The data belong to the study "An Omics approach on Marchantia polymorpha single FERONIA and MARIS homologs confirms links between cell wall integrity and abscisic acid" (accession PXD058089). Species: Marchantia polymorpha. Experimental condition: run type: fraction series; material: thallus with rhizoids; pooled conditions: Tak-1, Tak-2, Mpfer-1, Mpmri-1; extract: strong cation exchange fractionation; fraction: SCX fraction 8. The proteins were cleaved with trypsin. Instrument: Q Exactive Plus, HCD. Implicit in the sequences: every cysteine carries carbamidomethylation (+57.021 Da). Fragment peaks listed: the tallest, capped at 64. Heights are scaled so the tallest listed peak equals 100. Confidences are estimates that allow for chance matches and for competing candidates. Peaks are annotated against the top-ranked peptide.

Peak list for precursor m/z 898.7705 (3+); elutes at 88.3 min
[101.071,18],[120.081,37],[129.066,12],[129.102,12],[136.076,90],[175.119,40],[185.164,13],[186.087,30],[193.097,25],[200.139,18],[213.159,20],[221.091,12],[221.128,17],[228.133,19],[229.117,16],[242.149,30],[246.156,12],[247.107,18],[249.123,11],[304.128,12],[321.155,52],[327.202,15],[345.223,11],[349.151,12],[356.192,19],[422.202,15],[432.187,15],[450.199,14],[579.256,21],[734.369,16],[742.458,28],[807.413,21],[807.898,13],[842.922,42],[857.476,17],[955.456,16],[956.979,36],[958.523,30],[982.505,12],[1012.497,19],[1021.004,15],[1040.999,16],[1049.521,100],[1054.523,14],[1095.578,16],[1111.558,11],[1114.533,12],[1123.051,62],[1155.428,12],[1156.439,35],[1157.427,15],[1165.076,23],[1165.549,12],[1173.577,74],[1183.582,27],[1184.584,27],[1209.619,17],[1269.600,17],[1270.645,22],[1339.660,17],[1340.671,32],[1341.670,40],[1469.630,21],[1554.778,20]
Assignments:
- 101.07: a2
- 120.08: imm F
- 129.07: b2
- 136.08: imm Y
- 175.12: y1
- 185.16: LV-28 internal
- 186.09: b3
- 193.10: GY-28 internal
- 200.14: LN-28 internal
- 213.16: LV internal
- 221.09: GY internal
- 221.13: TF-28 internal
- 228.13: LN internal
- 229.12: DI internal
- 246.16: y2
- 249.12: TF internal
- 321.16: a4
- 327.20: NLV internal
- 345.22: y3
- 349.15: b4
- 422.20: a5
- 432.19: b5-18
- 450.20: b5
- 579.26: b6-18
- 734.37: y13-17(2+)
- 742.46: y7
- 807.41: y14(2+)
- 842.92: y15(2+)
- 857.48: y8
- 956.98: y17(2+)
- 958.52: y9
- 1012.50: y18-17(2+)
- 1021.00: y18(2+)
- 1041.00: y19-17(2+)
- 1049.52: y19(2+)
- 1095.58: y10
- 1114.53: y20-17(2+)
- 1123.05: y20(2+)
- 1165.08: y21-17(2+)
- 1173.58: y21(2+)
- 1209.62: y11
- 1339.66: y12-17
Top candidate: GAGYTFGQDIAEQFNHTN(+0.98)GLNLVAR
Confidence: 0.98
Theoretical neutral mass: 2693.2834 Da
Precursor error: +2.3 ppm
Share of listed intensity explained: 72%
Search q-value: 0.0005
Species: Marchantia polymorpha
Neutral mass: 2693.290 Da
Residues whose order the peaks leave open: G1-A2, D9-I10, E12-F14, G19-L22